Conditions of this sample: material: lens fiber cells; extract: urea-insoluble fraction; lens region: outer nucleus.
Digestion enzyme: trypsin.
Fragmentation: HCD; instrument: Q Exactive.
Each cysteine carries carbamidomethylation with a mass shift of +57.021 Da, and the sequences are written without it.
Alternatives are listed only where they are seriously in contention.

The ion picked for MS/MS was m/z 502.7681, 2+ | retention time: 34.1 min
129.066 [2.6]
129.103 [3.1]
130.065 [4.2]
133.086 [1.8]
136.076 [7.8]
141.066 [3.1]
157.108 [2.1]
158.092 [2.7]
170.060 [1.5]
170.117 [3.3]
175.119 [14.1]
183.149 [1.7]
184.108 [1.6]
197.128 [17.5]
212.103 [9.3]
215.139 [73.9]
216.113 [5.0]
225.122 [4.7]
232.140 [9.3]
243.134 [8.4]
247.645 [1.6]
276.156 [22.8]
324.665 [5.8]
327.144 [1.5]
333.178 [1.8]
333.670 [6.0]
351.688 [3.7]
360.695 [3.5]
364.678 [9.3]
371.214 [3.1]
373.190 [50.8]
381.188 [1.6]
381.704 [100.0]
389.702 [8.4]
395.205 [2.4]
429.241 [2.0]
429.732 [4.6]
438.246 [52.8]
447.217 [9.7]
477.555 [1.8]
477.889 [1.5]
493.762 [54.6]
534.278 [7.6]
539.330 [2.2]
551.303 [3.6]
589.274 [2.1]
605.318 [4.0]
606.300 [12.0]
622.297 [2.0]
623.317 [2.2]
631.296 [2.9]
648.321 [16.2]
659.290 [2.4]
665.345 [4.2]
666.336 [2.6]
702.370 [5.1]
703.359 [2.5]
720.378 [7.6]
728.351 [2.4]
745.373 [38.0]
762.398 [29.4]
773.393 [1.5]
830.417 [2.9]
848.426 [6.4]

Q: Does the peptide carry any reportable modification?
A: No modification to report.

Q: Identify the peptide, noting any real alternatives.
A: ELPNYRGR (99%)

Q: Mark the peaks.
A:
381.70 → y6²⁺
215.14 → a2
493.76 → precursor-H2O²⁺
438.25 → y7²⁺
373.19 → y6-NH3²⁺
745.37 → y6-NH3
762.40 → y6
276.16 → y4²⁺
648.32 → y5-NH3
175.12 → y1
232.14 → y2
212.10 → internal PN
243.13 → b2
136.08 → Imm-Y
534.28 → y4-NH3
324.67 → y5-NH3²⁺
225.12 → b2-H2O
429.73 → y7-NH3²⁺
665.35 → y5
551.30 → y4
371.21 → y3-NH3
830.42 → b7
158.09 → y1-NH3
157.11 → y1-H2O
333.18 → y5²⁺
184.11 → internal PN-CO
773.39 → b6

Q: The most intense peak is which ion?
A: It is y6²⁺ at m/z 381.704: the last 6 residues (PNYRGR), charge 2+.

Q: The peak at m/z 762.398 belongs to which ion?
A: You are looking at y6 at m/z 762.398, which corresponds to the last 6 residues (PNYRGR), charge 1+.

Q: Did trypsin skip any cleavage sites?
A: Cleavage was missed after R6, for a total of 1.

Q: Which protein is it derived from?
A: Gamma-crystallin C (CRYGC, P07315), residues 135 to 142; number of other genes with the same peptide: 1.